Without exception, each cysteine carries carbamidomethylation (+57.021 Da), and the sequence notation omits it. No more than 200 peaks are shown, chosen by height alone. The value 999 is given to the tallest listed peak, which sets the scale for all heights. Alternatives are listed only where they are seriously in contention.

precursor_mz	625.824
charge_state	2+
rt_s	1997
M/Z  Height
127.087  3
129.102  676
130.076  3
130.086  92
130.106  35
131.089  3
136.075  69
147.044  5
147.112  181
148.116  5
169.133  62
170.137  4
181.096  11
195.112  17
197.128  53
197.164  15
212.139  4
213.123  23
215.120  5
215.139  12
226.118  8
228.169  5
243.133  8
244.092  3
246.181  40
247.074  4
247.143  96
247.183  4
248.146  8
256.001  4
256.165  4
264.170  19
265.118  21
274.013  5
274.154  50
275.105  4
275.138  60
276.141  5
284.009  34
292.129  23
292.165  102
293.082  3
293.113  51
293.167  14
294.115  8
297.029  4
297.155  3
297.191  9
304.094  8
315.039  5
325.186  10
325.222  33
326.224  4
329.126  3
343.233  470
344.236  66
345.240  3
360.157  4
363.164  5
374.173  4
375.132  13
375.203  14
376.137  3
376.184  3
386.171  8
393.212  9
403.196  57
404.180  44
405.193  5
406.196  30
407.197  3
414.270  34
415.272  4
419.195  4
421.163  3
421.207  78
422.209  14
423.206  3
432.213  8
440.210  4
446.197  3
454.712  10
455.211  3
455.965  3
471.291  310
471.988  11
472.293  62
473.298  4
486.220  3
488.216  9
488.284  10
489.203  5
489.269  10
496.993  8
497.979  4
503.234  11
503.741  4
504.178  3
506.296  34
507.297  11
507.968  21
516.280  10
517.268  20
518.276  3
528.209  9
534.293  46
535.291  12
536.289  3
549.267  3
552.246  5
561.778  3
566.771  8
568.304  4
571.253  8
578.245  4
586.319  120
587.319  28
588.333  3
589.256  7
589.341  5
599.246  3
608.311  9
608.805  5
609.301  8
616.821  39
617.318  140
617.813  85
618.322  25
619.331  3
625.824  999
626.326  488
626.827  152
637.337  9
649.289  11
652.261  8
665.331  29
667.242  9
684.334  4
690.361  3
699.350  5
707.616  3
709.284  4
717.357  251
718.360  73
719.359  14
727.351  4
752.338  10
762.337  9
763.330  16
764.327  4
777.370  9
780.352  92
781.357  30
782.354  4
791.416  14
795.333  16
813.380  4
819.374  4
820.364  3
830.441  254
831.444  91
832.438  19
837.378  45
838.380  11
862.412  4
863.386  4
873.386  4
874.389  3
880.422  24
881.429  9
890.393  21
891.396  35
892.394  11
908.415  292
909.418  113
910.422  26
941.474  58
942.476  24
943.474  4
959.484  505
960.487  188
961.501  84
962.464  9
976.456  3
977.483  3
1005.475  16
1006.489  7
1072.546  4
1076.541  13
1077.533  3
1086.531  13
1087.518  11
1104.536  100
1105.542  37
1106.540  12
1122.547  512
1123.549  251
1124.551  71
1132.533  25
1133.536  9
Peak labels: y1+ 147.112 | y2+ 246.181 | y3+ 343.233 | y4+ 414.270 | y5+ 471.291 | y6+ 586.319 | y7+ 717.357 | y8+ 830.441 | y9+ 959.484 | y10+ 1122.547 | y10++ 561.778 | b2+ 292.165 | b3+ 421.207 | b4+ 534.293 | b5+ 665.331 | b6+ 780.352 | b7+ 837.378 | b7++ 419.195 | b8+ 908.415 | b8++ 454.712 | b9+ 1005.475 | b9++ 503.234 | b10+ 1104.536 | y1-H2O+ 129.102 | y1-NH3+ 130.086 | y2-H2O+ 228.169 | y3-H2O+ 325.222 | y6-H2O+ 568.304 | y7-H2O+ 699.350 | y9-H2O+ 941.474 | b2-H2O+ 274.154 | b2-NH3+ 275.138 | b3-H2O+ 403.196 | b3-NH3+ 404.180 | b4-H2O+ 516.280 | b4-NH3+ 517.268 | b6-NH3+ 763.330 | b7-H2O+ 819.374 | b8-NH3+ 891.396 | b8-NH3++ 446.197 | b10-H2O+ 1086.531 | b10-NH3+ 1087.518 | a2+ 264.170 | a3+ 393.212 | a4+ 506.296 | a5+ 637.337 | a8+ 880.422 | a10+ 1076.541 | prec-H2O++ 616.821 | prec++ 625.824 | int PV-CO 169.133 | int PV 197.128 | int EI-CO 215.139 | int GAP 226.118 | int EI 243.133 | int DGA 244.092 | int MD 247.074 | int YE-CO 265.118 | int YE 293.113 | int MDG 304.094 | int GAPV 325.186 | int IMD 360.157 | int EIM 374.173 | int MDGA 375.132 | int YEI 406.196 | int EIMD 489.203 | imm Y 136.075 | y1-H2O+ isotope 130.106 | y1-NH3+ isotope 131.089 | y1+ isotope 148.116 | int PV-CO isotope 170.137 | y2+ isotope 247.183 | b2-NH3+ isotope 276.141 | b2+ isotope 293.167 | int YE isotope 294.115 | y3-H2O+ isotope 326.224 | y3+ isotope 344.236 | y3+ 2nd isotope 345.240 | int MDGA isotope 376.137 | int YEI isotope 407.197 | y4+ isotope 415.272 | b3+ isotope 422.209 | b8++ isotope 455.211 | y5+ isotope 472.293 | y5+ 2nd isotope 473.298 | b9++ isotope 503.741 | a4+ isotope 507.297 | b4-NH3+ isotope 518.276 | y6+ isotope 587.319 | prec++ isotope 626.326 | prec++ 2nd isotope 626.827 | y7+ isotope 718.360 | y7+ 2nd isotope 719.359 | b6-NH3+ isotope 764.327 | b6+ isotope 781.357 | b6+ 2nd isotope 782.354 | y8+ isotope 831.444 | b7+ isotope 838.380 | a8+ isotope 881.429 | b8-NH3+ isotope 892.394 | b8+ isotope 909.418 | b8+ 2nd isotope 910.422 | y9-H2O+ isotope 942.476 | y9-H2O+ 2nd isotope 943.474 | y9+ isotope 960.487 | b10+ isotope 1105.542 | b10+ 2nd isotope 1106.540 | y10+ isotope 1123.549 | y10+ 2nd isotope 1124.551
Peptide: KYEIMDGAPVK
Probability: 99%
Modified residues: none | Source protein: Vacuolar protein sorting-associated protein 26A (VPS26A, O75436) | Organism: Homo sapiens

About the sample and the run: Taxon: Homo sapiens. Fragmentation method: HCD.